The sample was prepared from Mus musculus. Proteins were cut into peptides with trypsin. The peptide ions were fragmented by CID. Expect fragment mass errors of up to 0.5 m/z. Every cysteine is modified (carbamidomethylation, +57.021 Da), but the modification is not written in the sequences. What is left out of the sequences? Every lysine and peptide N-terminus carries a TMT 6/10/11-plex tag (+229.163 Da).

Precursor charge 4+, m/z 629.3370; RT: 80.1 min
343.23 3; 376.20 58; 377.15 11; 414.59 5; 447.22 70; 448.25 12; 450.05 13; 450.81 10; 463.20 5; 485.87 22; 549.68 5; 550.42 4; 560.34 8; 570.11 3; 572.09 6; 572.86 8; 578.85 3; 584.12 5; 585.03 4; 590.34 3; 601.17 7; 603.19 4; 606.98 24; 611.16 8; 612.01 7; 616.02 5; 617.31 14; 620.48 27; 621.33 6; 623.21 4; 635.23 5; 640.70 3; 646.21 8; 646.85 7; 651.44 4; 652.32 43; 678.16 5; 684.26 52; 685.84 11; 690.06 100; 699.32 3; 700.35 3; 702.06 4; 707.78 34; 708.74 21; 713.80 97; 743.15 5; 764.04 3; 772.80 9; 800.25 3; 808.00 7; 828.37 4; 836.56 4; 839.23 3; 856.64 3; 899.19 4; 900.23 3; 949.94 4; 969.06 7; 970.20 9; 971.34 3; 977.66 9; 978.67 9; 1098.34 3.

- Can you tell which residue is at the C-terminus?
  Residue: lysine (K).

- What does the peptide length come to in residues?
  20 residues.

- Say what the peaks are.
  447.22 -> y2, 376.20 -> y1, 652.32 -> y11 2+, 606.98 -> b9 2+, 485.87 -> b7 2+, 617.31 -> y4, 448.25 -> y2 M+1, 377.15 -> y1 M+1, 685.84 -> b11 2+, 772.80 -> y13 2+, 560.34 -> y3, 572.86 -> y9 2+, 635.23 -> b10 2+, 623.21 -> y10 2+, 828.37 -> b5, 699.32 -> b4, 343.23 -> b1

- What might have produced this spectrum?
  LAVWEAAQNGTDEGPEGLAK (confidence 99%)

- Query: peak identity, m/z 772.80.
  The ion y13 2+ accounts for m/z 772.80: the last 13 residues (QNGTDEGPEGLAK), charge 2+.

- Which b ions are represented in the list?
  b1, b4, b5, b7, b9, b10 and b11.